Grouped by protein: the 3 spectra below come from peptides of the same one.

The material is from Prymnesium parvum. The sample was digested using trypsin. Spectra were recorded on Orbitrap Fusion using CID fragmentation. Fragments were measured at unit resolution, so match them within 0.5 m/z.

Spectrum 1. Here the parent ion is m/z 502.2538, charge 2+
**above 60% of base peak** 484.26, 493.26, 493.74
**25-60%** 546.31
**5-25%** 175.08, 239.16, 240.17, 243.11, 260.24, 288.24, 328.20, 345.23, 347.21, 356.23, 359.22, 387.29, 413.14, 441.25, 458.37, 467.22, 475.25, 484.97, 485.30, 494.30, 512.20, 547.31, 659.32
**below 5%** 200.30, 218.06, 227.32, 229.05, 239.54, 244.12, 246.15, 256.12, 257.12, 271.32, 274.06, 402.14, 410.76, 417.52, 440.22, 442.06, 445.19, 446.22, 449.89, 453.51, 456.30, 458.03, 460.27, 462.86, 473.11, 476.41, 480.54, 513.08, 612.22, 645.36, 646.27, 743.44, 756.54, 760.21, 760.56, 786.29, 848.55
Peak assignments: 244.12: b(2), 328.20: b(3)-NH3, 345.23: b(3), 347.21: y(3), 440.22: b(4)-H2O, 441.25: b(4)-NH3, 442.06: b(4)-NH3 M+1, 458.37: b(4), 475.25: y(4), 476.41: y(4) M+1, 493.74: prec-H2O 2+, 512.20: b(5)-NH3, 546.31: y(5), 547.31: y(5) M+1, 659.32: y(6), 743.44: y(7)-NH3, 786.29: b(7)
First choice: QDTLAQEAK
ID confidence: 0.99

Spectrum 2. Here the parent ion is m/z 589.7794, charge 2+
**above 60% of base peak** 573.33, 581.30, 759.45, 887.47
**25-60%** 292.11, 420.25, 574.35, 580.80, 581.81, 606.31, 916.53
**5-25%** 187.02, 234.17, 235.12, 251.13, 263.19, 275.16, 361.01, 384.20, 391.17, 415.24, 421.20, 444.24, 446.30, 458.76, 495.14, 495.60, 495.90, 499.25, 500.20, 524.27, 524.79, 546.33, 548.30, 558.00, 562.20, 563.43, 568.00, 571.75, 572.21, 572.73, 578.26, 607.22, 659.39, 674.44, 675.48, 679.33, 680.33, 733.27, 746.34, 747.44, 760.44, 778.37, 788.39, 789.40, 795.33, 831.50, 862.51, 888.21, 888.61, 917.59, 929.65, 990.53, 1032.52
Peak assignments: 275.16: b(2)-NH3, 292.11: b(2), 420.25: b(3), 421.20: b(3) M+1, 444.24: y(7) 2+, 573.33: y(5), 574.35: y(5) M+1, 578.26: a(4), 580.80: prec-H2O 2+, 606.31: b(4), 607.22: b(4) M+1, 759.45: y(6), 760.44: y(6) M+1, 887.47: y(7)
First choice: YQQWPDSVR
ID confidence: 0.98

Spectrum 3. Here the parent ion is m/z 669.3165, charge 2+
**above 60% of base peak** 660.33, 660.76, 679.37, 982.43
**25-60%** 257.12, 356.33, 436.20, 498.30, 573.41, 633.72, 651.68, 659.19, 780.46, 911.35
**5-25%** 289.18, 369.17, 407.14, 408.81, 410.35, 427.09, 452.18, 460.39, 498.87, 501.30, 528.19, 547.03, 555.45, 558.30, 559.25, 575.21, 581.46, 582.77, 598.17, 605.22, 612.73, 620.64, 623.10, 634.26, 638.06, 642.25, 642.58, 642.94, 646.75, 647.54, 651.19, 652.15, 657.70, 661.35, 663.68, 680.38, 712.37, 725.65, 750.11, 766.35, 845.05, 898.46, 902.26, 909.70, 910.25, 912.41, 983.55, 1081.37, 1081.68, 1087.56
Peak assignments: 257.12: b(3), 356.33: b(4), 410.35: b(5)-NH3, 427.09: b(5), 558.30: b(6), 642.25: b(7)-NH3, 659.19: b(7), 660.76: prec-H2O 2+, 679.37: y(5), 680.38: y(5) M+1, 780.46: y(6), 911.35: y(7), 912.41: y(7) M+1, 982.43: y(8), 983.55: y(8) M+1, 1081.68: y(9)
First choice: NAAVAMTPFC(+57.02)QK
ID confidence: 0.99

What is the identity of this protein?
UDP-glucose:glycoprotein glucosyltransferase (AB1Y20_009863, A0AB34K764).